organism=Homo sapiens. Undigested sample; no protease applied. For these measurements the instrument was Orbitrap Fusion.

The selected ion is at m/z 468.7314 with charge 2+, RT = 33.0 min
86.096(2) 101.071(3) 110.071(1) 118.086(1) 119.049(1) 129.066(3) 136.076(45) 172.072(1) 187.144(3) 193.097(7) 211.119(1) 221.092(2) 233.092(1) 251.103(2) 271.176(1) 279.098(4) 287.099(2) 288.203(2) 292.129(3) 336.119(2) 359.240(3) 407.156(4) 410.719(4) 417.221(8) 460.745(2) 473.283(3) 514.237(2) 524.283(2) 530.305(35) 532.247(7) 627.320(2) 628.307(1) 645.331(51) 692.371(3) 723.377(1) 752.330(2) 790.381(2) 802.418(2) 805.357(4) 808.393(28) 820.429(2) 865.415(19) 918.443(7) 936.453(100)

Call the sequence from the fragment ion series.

With m/z 468.7314 and charge 2+, the precursor has a neutral mass of 935.448 Da.

Stepping through the y ions from the C-terminus, beginning from water plus a proton (19.018):
y2 288.203: +269.185 = perhaps L/I + R (order unknown)
y3 359.240: +71.037 = A
y4 473.283: +114.043 = N
y5 530.305: +57.022 = G
y6 645.331: +115.026 = D
y7 808.393: +163.062 = Y
y8 865.415: +57.022 = G
Delta mass, final y ion to intact peptide (MH+): 71.04 = A

The b series goes from the N-terminus, and its starting value is a proton (1.007):
b ion 129.066: +128.059 = perhaps Q, or A + G (order unknown)
b ion 292.129: +163.063 = Y
b ion 407.156: +115.027 = D
b ion 805.357: +398.201 = a gap, left open
Beyond the last b ion, up to the whole peptide (MH+, less water): 113.09 = L/I

Joining the ladders at b 805.357 and y 288.203: 156.10 = R

Match: AGYDGNARL, calculated mass 935.446 Da. These steps cannot tell L from I.

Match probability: 99%
Ions assigned: 86.096 Imm-L/I; 101.071 a2; 129.066 b2; 136.076 Imm-Y; 172.072 int GN; 193.097 int GY-CO; 221.092 int GY; 251.103 int YD-CO; 271.176 y2-NH3; 279.098 int YD; 287.099 int DGN; 288.203 y2; 292.129 b3; 336.119 int GYD; 359.240 y3; 407.156 b4; 473.283 y4; 530.305 y5; 627.320 y6-H2O; 628.307 y6-NH3; 645.331 y6; 790.381 y7-H2O; 805.357 b8; 808.393 y7; 865.415 y8; 936.453 prec